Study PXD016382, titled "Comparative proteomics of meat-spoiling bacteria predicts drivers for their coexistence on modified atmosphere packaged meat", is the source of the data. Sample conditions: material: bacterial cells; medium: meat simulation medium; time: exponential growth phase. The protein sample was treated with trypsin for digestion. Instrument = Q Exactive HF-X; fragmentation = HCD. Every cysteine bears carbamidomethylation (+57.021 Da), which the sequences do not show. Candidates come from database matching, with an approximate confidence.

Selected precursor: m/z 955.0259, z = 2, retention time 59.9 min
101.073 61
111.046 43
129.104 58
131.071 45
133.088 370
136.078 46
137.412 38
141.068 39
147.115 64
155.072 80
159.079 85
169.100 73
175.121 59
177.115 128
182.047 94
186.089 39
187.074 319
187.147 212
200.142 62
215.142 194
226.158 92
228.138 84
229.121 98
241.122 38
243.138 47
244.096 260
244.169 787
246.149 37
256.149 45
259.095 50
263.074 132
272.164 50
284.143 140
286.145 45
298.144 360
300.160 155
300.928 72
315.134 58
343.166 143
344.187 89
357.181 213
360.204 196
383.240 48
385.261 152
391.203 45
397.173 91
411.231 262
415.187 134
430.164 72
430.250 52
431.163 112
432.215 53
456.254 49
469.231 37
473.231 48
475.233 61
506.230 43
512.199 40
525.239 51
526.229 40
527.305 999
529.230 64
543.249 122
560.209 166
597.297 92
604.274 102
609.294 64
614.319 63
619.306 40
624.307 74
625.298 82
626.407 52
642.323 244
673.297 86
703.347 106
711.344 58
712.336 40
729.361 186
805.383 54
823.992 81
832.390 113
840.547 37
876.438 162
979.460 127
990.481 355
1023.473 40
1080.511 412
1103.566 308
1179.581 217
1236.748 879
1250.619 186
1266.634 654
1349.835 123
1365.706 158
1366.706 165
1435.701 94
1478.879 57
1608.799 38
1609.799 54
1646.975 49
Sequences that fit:
1. DM(ox)PAELPGELTIGAIPIR, probable, 90%
PTMs: oxidation on M2
Elemental formula: C84H141N21O27S
Calculated mass: 1908.0026 Da
Precursor error: +18.1 ppm
From protein: Porphobilinogen deaminase (hemC, A0A1D2LKC4)
Neutral mass: 1908.037 Da
Residues the ladder does not order: D1-M2, P3-A4, P7-L10, T11-I12, G13-I15, P16-I17
Identified fragments: 175.12 is y1 | 385.26 is y3 | 626.41 is y6 | 840.55 is y8 | 1236.75 is y12 | 1349.84 is y13 | 1478.88 is y14 | 1646.98 is y16 | 823.99 is y16++ | 263.07 is b2 | 431.16 is b4 | 560.21 is b5 | 673.30 is b6 | 609.29 is b6-CH4SO
Probable co-eluting peptide: TLEEGQAVTFEVEDGQR [z=2] - 215.14 is b2 | 344.19 is b3 | 360.20 is y3 | 473.23 is b4 | 475.23 is y4 | 604.27 is y5 | 703.35 is y6 | 832.39 is y7 | 979.46 is y8 | 1080.51 is y9 | 1179.58 is y10 | 1250.62 is y11 | 1435.70 is y13